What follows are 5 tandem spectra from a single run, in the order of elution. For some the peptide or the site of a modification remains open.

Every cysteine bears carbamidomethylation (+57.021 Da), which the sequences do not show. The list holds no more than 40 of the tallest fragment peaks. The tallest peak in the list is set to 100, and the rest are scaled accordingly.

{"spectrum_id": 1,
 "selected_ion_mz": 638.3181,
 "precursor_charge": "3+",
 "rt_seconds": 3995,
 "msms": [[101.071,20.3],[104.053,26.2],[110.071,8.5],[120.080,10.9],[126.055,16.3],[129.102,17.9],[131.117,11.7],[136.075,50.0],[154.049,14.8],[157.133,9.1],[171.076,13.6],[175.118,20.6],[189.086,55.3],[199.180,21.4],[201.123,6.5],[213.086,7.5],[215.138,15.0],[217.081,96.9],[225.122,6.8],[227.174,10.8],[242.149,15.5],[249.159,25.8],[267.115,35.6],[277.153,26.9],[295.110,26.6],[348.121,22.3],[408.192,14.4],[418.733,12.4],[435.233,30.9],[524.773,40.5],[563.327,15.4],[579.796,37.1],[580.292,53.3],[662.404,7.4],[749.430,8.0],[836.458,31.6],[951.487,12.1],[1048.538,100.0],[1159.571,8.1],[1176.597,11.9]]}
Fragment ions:
101.071 → immonium Q
104.053 → immonium M
136.075 → immonium Y
175.118 → y1
189.086 → a2
199.180 → int. LI-28
213.086 → int. PD
217.081 → b2
227.174 → int. LI
242.149 → int. IQ
249.159 → int. YL-28
267.115 → int. MY-28
277.153 → int. YL
295.110 → int. MY
348.121 → b3
408.192 → int. MYL
418.733 → y7(2+)
435.233 → y3
524.773 → y9(2+)
563.327 → y4
579.796 → y10-18(2+)
580.292 → y10-17(2+)
749.430 → y6
836.458 → y7
951.487 → y8
1048.538 → y9
1159.571 → y10-17
1176.597 → y10
Peptide call: SEMYLIQPDSSVKPYR
Certainty: 99%

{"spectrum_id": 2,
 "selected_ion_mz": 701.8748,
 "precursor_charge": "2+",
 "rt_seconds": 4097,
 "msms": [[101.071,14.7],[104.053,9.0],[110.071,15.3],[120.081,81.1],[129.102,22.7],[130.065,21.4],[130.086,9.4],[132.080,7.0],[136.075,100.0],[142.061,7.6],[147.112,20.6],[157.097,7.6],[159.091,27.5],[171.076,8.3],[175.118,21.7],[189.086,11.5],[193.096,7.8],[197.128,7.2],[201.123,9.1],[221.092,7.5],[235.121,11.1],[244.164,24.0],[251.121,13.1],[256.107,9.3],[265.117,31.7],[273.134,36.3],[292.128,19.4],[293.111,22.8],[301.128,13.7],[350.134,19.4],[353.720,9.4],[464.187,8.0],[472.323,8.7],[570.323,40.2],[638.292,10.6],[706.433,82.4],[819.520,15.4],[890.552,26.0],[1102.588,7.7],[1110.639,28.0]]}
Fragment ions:
110.071 → immonium H
136.075 → immonium Y
175.118 → y1
193.096 → int. GY-28
221.092 → int. GY
265.117 → a2
292.128 → int. GYA
293.111 → b2
350.134 → b3
353.720 → y6(2+)
472.323 → y4
706.433 → y6
819.520 → y7
890.552 → y8
1110.639 → y10
Peptide call: YEGYALPHAILR
Certainty: 99%

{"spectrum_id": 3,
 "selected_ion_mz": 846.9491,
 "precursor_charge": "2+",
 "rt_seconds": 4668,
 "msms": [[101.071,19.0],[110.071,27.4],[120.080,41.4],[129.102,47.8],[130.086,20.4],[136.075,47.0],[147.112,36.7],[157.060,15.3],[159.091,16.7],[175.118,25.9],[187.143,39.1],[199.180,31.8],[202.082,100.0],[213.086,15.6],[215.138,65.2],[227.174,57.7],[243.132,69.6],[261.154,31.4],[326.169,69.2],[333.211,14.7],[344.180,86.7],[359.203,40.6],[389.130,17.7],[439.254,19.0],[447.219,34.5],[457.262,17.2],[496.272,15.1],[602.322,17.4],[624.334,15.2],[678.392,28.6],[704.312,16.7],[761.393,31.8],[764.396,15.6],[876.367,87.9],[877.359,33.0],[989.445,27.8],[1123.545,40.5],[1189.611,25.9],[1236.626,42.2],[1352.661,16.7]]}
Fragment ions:
101.071 → immonium Q
110.071 → immonium H
120.080 → immonium F
129.102 → y1-18
130.086 → y1-17
136.075 → immonium Y
147.112 → y1
199.180 → int. II-28
215.138 → a2
227.174 → int. II
243.132 → b2
326.169 → b3-18
333.211 → y3
344.180 → b3
439.254 → b4-18
457.262 → b4
496.272 → y4
624.334 → y5
761.393 → y6
1123.545 → y9
1236.626 → y10
Peptide call: IETIINTFHQYSVK
Certainty: 99%

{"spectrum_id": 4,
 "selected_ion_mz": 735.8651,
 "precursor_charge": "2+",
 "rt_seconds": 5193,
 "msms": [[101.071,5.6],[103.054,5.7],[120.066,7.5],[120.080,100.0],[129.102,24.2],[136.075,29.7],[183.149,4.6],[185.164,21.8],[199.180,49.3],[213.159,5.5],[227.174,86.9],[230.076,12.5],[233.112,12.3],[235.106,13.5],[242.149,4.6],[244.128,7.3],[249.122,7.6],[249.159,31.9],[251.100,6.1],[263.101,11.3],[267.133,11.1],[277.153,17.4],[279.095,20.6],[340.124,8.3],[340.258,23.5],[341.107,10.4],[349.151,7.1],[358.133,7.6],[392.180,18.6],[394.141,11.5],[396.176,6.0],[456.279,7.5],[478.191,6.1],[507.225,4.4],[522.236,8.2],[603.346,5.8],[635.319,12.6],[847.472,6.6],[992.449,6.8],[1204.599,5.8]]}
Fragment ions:
101.071 → immonium Q
120.066 → y1
120.080 → immonium F
185.164 → a2
213.159 → b2
230.076 → int. GGD
249.122 → y2-18
267.133 → y2
358.133 → int. QGGD
394.141 → int. DFM
456.279 → b4
478.191 → y5-18
507.225 → int. DFMI
522.236 → int. KDFM
603.346 → b5
847.472 → b7
1204.599 → b11
Peptide call: VIKDFMIQGGDFT
Certainty: 95%

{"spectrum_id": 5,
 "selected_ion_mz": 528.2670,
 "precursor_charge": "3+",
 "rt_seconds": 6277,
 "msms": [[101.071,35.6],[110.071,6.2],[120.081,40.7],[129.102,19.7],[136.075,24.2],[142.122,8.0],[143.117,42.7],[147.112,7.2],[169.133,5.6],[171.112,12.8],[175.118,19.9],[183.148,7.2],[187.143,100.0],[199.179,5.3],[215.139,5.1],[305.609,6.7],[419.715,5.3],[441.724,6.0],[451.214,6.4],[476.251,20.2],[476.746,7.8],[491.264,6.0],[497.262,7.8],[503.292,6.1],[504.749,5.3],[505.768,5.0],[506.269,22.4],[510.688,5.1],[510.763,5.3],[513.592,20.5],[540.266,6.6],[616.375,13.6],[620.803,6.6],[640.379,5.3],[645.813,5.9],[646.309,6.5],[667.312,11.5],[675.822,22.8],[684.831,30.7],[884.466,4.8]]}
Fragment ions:
101.071 → immonium Q
175.118 → y1
187.143 → a2
215.139 → b2
503.292 → y4
616.375 → y5
620.803 → y10(2+)
675.822 → y11-18(2+)
684.831 → y11(2+)
Peptide call: TIQNDIMLLQLSR + a calcium ion in place of two protons (+37.947 Da) (site open)
Certainty: 40%

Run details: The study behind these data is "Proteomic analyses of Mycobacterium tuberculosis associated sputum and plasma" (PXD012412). The study covers Mycobacterium tuberculosis and Homo sapiens. Proteomic survey of sputum and blood plasma from people with active tuberculosis, latent tuberculosis and healthy individuals, aiming to find biomarkers that distinguish infection outcomes. Conditions of this sample: extract: FASP tryptic digest. The peptides result from digestion with trypsin. Fragmentation was carried out by HCD, with Q Exactive as the instrument.